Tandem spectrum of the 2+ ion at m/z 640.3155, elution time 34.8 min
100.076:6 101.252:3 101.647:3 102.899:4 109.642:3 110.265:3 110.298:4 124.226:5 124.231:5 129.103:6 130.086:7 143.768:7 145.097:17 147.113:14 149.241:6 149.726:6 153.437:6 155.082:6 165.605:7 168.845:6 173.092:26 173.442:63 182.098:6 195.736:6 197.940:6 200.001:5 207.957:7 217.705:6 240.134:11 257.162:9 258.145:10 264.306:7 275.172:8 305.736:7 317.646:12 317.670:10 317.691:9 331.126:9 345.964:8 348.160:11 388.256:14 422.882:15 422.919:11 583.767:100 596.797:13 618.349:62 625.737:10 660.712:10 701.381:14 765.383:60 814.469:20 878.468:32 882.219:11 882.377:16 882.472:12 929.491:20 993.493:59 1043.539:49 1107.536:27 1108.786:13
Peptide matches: {"ATNDLM[Oxidation]TELQK": 0.99}
Mods: oxidation on M6
Chemical formula: C52H90N14O21S
Theoretical neutral mass: 1278.6126 Da
Precursor error: +3.0 ppm
Explained intensity: 50%
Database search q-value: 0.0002
Species: Homo sapiens
Observed mass: 1278.616 Da
Order not shown by the fragments: A1-T2, T7-E8
Assignments: y1-H2O at 129.103 | y1-NH3 at 130.086 | a2 at 145.097 | y1 at 147.113 | b2-H2O at 155.082 | b2 at 173.092 | y2-H2O at 257.162 | y2-NH3 at 258.145 | y2 at 275.172 | int. TND at 331.126 | y3 at 388.256 | y5 at 618.349 | y6-CH4SO at 701.381 | y6 at 765.383 | y7-CH4SO at 814.469 | y7 at 878.468 | y8-CH4SO at 929.491 | y8 at 993.493 | y9-CH4SO at 1043.539 | y9 at 1107.536

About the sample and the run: The sample under study is from Homo sapiens. The peptides were analyzed without enzymatic digestion. The peptides were measured on Orbitrap Fusion.